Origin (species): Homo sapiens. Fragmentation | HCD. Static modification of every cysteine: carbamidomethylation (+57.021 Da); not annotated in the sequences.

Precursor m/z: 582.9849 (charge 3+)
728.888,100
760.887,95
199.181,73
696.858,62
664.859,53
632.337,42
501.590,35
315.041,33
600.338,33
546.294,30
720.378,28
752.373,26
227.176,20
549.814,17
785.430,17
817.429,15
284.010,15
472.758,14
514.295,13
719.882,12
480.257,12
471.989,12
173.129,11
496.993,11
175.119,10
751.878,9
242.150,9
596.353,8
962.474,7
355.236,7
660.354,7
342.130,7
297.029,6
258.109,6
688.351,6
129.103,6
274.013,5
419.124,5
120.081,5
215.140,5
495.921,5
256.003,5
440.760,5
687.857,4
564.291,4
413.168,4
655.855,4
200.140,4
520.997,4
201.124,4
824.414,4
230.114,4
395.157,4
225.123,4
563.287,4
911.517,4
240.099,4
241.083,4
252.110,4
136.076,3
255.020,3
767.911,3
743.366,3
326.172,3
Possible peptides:
#1 LLQETAFQRPQLM(+15.99)R, 99%
Formula: C76H127N23O22S | Monoisotopic mass: 1745.9247 Da | Share of listed intensity explained: 69% | Protein: E3 ubiquitin-protein ligase RNF34 (RNF34, Q969K3) | Protein positions: 104-117 | Precursor neutral mass: 1745.933 Da | Stretches of unproven order: T5-A6, Q8-R9, P10-M13
Identified fragments: 175.119 -> y1, 660.354 -> y5, 472.758 -> y7++, 546.294 -> y8++, 632.337 -> y10++, 696.858 -> y11++, 760.887 -> y12++, 817.429 -> y13++, 227.176 -> b2, 355.236 -> b3, 596.353 -> y5-CH4SO, 440.760 -> y7-CH4SO++, 514.295 -> y8-CH4SO++, 600.338 -> y10-CH4SO++, 664.859 -> y11-CH4SO++, 687.857 -> y11-H2O++, 688.351 -> y11-NH3++, 728.888 -> y12-CH4SO++, 751.878 -> y12-H2O++, 752.373 -> y12-NH3++, 785.430 -> y13-CH4SO++, 199.181 -> a2, 230.114 -> int(QE-CO), 240.099 -> int(QE-H2O), 242.150 -> int(LQ), 258.109 -> int(QE), 120.081 -> imm. F